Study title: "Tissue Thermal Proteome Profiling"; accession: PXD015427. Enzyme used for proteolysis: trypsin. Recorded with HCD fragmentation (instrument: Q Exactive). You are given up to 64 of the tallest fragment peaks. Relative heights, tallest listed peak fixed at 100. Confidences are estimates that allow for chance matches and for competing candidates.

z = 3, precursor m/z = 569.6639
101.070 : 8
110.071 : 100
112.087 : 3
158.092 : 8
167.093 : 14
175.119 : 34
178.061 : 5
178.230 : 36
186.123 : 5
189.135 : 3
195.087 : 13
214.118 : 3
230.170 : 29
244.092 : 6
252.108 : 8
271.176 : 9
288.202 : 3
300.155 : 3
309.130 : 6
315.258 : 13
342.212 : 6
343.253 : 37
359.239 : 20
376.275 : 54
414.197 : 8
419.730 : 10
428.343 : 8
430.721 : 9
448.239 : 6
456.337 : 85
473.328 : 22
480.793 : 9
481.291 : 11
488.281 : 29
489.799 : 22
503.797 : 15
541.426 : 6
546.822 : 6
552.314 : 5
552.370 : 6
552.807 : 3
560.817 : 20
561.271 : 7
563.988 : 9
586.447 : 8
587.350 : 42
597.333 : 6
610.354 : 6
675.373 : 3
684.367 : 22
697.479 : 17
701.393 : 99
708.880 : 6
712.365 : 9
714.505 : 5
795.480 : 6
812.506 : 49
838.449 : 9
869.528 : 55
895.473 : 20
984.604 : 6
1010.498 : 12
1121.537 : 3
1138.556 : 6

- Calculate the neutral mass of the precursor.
  1705.970 Da [(m/z − 1.00728) × 3].

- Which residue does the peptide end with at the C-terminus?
  Arginine (R).

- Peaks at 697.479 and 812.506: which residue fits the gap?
  The difference is 115.027, which corresponds to aspartate (D), residue mass 115.027.

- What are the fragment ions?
  immonium Q (101.07), immonium H (110.07), immonium R-NH3 (112.09), y1-NH3 (158.09), internal GH-CO (167.09), y1 (175.12), internal NV-CO (186.12), internal GH (195.09), internal NV (214.12), intact tag (230.17), internal QD (244.09), internal HN (252.11), y2-NH3 (271.18), y2 (288.20), internal VEA (300.16), internal GHN (309.13), a1 (315.26), y3-NH3 (342.21), b1 (343.25), y3 (359.24), internal LQDG (414.20), y7 2+ (419.73), a2 (428.34), y8 2+ (448.24), b2 (456.34), y4 (488.28), b7 2+ (503.80), a3 (541.43), b8 2+ (560.82), y10-NH3 2+ (561.27), prec-NH3 3+ (563.99), y5 (587.35), b9 2+ (610.35), y6-NH3 (684.37), b4 (697.48), y6 (701.39), b5-NH3 (795.48), b5 (812.51), y7 (838.45), b6 (869.53), y8 (895.47), y9 (1010.50), y10-NH3 (1121.54), y10 (1138.56)

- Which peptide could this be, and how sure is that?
  [TMT6plex]-LLLQDGHNVEALR
Probability correct: 99%

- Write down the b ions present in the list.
  b1, b2, b4, b5, b6, b7, b8 and b9.

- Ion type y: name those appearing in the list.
  y1, y2, y3, y4, y5, y6, y7, y8, y9 and y10.

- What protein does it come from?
  Tetratricopeptide repeat domain 21B (Ttc21b, A0A8I6GBB8), residues 238 to 250; it is shared, with other genes numbering 1.

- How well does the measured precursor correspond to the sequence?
  The computed m/z is 569.6632; the error is therefore +1.2 ppm.